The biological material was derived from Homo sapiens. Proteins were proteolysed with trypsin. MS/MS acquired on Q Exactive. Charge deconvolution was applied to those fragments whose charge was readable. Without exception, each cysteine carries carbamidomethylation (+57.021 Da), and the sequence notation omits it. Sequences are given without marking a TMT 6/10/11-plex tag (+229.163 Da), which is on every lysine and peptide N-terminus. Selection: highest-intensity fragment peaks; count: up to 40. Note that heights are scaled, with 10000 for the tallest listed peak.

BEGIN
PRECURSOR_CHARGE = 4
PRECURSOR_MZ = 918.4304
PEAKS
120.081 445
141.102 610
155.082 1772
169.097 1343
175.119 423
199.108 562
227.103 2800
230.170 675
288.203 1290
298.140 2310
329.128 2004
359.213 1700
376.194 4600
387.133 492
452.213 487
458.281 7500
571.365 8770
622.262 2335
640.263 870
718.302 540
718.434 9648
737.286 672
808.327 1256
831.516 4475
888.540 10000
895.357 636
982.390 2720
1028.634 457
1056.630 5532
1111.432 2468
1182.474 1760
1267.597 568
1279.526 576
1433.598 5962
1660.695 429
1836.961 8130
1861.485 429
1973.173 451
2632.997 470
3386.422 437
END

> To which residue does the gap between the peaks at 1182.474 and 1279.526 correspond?
Gap 97.052: proline (P), residue mass 97.053.

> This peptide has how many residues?
Its length is 34 residues.

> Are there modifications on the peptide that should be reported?
No modifications to list.

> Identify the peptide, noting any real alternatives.
1. EVIFLGPAPACPEAWGSPEPGPAESSADMDGSGR - 99%

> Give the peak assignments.
120.081 [F immonium]; 141.102 [int PA-CO]; 155.082 [int GP]; 169.097 [int PA]; 175.119 [y1]; 199.108 [int PE-CO]; 227.103 [int PE]; 230.170 [cleaved tag]; 298.140 [int PEA]; 329.128 [int PAC]; 359.213 [b1]; 376.194 [y4]; 387.133 [int CPE]; 452.213 [int PGPAE]; 458.281 [b2]; 571.365 [b3]; 622.262 [y6]; 640.263 [y13 2+]; 718.434 [b4]; 737.286 [y7]; 808.327 [y8]; 831.516 [b5]; 888.540 [b6]; 895.357 [y9]; 982.390 [y10]; 1028.634 [a8]; 1056.630 [b8]; 1111.432 [y11]; 1182.474 [y12]; 1279.526 [y13]; 1433.598 [y15]